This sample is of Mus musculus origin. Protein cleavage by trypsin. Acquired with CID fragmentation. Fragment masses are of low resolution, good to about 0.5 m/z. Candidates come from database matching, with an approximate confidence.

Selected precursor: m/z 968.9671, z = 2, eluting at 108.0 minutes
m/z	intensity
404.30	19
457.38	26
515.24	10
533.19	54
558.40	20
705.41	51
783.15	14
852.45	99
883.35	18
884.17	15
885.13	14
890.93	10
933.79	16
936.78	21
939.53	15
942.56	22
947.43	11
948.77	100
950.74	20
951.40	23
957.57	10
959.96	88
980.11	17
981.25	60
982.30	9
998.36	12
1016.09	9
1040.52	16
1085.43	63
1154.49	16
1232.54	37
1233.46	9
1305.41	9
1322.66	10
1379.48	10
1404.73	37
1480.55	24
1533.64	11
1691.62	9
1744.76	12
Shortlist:
1) [TMT6plex]-NITFFSTNC[Trioxidation]VEGTAR | fairly confident
Modified residues: a TMT 6/10/11-plex tag on the N-terminus and trioxidation on C9; Molecular formula: C79[13C]4H130N21[15N]O29S; Calculated mass: 1935.9199 Da; Cleavages seen: 11 of 14; From protein: Sodium/potassium-transporting ATPase subunit alpha-3 (Atp1a3, Q6PIC6); Protein positions: 231-245; Residues whose order the peaks leave open: N1-I2, G12-T13, A14-R15
Fragment matches: 404.30 y4, 457.38 b2, 515.24 y5-H2O, 533.19 y5, 558.40 b3, 705.41 b4, 783.15 y7, 852.45 b5, 939.53 b6, 959.96 precursor-H2O²⁺, 998.36 y9, 1040.52 b7, 1085.43 y10, 1154.49 b8, 1232.54 y11, 1233.46 y11 isotope, 1305.41 b9, 1379.48 y12, 1404.73 b10, 1480.55 y13, 1533.64 b11, 1691.62 b13, 1744.76 b14-H2O